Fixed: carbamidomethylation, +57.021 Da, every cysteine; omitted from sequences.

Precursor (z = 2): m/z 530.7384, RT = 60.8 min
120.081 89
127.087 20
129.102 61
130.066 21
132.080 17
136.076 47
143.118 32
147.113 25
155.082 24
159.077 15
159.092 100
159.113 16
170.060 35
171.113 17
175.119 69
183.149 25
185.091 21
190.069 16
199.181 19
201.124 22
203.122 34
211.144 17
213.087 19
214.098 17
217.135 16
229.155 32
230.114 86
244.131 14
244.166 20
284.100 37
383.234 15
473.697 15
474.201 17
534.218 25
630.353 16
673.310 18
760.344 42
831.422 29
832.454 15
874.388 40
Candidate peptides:
1. WNSGMFYR (confident)
Calculated mass: 1059.4596 Da; Intensity explained: 36%; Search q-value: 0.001; Neutral mass: 1059.462 Da
Identified fragments:
y1: 175.119
y5: 673.310
y6: 760.344
y7: 874.388
b2-NH3: 284.100
immonium F: 120.081
immonium Y: 136.076
immonium W: 159.092

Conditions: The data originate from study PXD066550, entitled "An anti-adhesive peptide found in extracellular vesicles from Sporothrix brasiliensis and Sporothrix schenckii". The sample was obtained from Sporothrix sp. Cleaved with trypsin. MS/MS on Orbitrap Exploris 480, fragmentation by HCD.